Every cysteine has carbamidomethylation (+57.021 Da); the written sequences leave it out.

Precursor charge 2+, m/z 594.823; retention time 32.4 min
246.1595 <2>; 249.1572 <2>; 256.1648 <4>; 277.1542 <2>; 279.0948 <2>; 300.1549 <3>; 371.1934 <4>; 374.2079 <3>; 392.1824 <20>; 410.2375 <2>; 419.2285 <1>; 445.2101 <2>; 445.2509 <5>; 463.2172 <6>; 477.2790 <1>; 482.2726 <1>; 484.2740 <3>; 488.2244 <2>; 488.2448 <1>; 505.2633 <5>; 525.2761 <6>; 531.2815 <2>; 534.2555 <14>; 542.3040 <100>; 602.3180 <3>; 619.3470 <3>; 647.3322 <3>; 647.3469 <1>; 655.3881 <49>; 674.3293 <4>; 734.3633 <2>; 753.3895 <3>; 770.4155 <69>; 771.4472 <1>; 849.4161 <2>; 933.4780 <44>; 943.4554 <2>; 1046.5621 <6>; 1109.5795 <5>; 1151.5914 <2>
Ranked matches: {"AALYDLPAQAR": "99%"}
PTMs: none
Chemical formula: C53H85N15O16
Monoisotopic mass: 1187.6299 Da
Explained intensity: 87%
Cleavages seen: 6 of 10
Taxon: Caulobacter vibrioides
Order taken from the database: A8-R11
Annotated peaks: 249.1572 [int. LY-CO]; 256.1648 [b3+]; 277.1542 [int. LY]; 279.0948 [int. YD]; 392.1824 [int. LYD]; 410.2375 [int. LPAQ]; 419.2285 [b4+]; 445.2509 [y4+]; 463.2172 [int. ALYD]; 505.2633 [int. LYDL]; 525.2761 [y5-NH3+]; 534.2555 [b5+]; 542.3040 [y5+]; 655.3881 [y6+]; 753.3895 [y7-NH3+]; 770.4155 [y7+]; 933.4780 [y8+]; 1046.5621 [y9+]

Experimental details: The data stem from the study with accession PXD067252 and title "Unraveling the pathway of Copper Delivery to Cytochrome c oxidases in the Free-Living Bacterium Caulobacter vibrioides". Material from Caulobacter vibrioides NA1000 was analysed. Recorded for this sample: strain: NA1000; material: whole cells. Protein cleavage by trypsin. The measurements were made on timsTOF Pro.